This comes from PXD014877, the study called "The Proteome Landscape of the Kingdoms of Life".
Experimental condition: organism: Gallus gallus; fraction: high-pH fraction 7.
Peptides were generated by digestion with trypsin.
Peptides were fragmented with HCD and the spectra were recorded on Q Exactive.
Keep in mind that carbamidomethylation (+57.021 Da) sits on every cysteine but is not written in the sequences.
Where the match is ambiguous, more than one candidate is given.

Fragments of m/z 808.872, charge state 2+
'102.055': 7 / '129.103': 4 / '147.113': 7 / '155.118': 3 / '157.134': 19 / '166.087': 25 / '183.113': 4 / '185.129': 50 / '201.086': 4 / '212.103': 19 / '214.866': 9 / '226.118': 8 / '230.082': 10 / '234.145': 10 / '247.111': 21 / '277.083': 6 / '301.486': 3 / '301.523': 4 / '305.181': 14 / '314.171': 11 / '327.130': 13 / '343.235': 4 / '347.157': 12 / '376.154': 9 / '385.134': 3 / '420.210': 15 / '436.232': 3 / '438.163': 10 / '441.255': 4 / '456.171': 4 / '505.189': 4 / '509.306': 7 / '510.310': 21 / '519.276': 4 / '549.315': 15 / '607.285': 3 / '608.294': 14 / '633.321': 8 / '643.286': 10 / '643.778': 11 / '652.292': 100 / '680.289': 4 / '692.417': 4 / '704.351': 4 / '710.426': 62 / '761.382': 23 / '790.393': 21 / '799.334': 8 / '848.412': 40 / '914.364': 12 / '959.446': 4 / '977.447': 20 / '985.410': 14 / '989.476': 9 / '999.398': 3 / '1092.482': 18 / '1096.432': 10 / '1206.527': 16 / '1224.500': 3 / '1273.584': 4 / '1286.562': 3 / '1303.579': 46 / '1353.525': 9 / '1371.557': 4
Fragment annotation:
Imm-E 102.055
y1-H2O 129.103
y1 147.113
a2 157.134
b2 185.129
internal AE 201.086
internal PN 212.103
y2 234.145
y3 305.181
b3 314.171
internal PND 327.130
y4 420.210
internal EPND 456.171
y5 519.276
y6 633.321
y13-H2O(2+) 643.286
y13-NH3(2+) 643.778
y13(2+) 652.292
y7 704.351
y8 761.382
y9 848.412
y10-H2O 959.446
y10 977.447
y11 1092.482
y12 1206.527
y13-NH3 1286.562
y13 1303.579
Putative peptide: LAEPNDESGANVDASK
Match probability: 99%
Modified residues: none; Theoretical neutral mass: 1615.7326 Da; Cleavage: one end was not made by the enzyme